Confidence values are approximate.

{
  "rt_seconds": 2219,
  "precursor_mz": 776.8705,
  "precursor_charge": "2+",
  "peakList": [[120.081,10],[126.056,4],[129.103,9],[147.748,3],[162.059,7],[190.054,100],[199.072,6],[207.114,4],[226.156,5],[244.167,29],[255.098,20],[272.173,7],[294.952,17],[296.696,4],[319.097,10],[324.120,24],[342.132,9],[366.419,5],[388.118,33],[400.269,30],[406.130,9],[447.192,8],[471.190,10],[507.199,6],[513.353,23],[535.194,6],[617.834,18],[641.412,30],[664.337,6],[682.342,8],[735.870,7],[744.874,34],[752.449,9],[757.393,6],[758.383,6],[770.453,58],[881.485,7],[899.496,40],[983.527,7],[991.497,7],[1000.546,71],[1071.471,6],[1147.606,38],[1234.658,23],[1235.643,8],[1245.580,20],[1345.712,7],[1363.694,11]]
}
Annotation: 120.081 imm. F, 129.103 y1-H2O, 162.059 a1, 190.054 b1, 226.156 y2-H2O, 244.167 y2, 255.098 b2-CH4SO, 319.097 b2, 342.132 b3-CH4SO, 388.118 b3-H2O, 400.269 y3, 406.130 b3, 513.353 y4, 535.194 b4-H2O, 617.834 y10 2+, 641.412 y5, 682.342 y11 2+, 744.874 p-CH4SO 2+, 752.449 y6-H2O, 770.453 y6, 881.485 y7-H2O, 899.496 y7, 983.527 y8-NH3, 1000.546 y8, 1147.606 y9, 1234.658 y10, 1245.580 b10-CH4SO, 1363.694 y11
Potential peptides:
1. [Acetyl]-M[Oxidation]ESFTEEQLRPK, 0.99
Modified residues: acetylation on the N-terminus and oxidation on M1
Cleavages seen: 10 of 11
Source protein: E3 ubiquitin-protein ligase TRIM32 (TRIM32, Q13049)
Taxon: Homo sapiens
Order not fixed by the main ion series: P11-K12

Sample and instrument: Sample: Homo sapiens. Acquired with HCD fragmentation.